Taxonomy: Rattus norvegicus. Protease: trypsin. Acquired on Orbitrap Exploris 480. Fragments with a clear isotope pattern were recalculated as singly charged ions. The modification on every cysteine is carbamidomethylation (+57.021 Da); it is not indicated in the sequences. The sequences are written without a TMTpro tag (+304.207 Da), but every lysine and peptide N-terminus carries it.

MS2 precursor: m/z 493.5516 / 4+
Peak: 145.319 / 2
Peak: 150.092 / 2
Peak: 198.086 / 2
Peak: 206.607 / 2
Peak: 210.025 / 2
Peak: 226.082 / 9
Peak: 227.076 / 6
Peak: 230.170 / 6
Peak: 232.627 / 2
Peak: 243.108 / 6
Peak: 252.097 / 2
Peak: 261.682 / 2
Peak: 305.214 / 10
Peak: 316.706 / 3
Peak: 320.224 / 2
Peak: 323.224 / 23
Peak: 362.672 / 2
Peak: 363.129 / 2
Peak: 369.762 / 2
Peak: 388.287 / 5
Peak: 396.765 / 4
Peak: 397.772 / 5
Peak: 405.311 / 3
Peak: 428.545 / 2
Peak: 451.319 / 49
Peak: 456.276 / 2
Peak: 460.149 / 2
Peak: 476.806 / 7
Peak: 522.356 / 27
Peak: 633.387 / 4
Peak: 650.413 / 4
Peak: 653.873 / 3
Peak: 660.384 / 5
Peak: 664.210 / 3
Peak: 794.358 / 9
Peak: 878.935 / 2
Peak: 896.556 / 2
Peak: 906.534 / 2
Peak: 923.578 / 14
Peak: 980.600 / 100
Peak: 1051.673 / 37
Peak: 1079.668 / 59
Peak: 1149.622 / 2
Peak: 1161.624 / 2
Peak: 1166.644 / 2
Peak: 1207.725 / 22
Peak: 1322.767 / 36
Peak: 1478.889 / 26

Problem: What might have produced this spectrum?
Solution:
- KGEGVQNQAK (confidence 0.99)

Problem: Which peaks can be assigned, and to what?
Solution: 451.319 -> y1 | 522.356 -> y2 | 261.682 -> y2(2+) | 650.413 -> y3 | 397.772 -> b2(2+) | 923.578 -> b3 | 980.600 -> b4 | 1079.668 -> b5 | 1207.725 -> b6 | 633.387 -> y3-17 | 1051.673 -> a5 | 243.108 -> int. QN | 305.214 -> tag ion

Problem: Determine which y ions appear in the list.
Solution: y1, y2 and y3.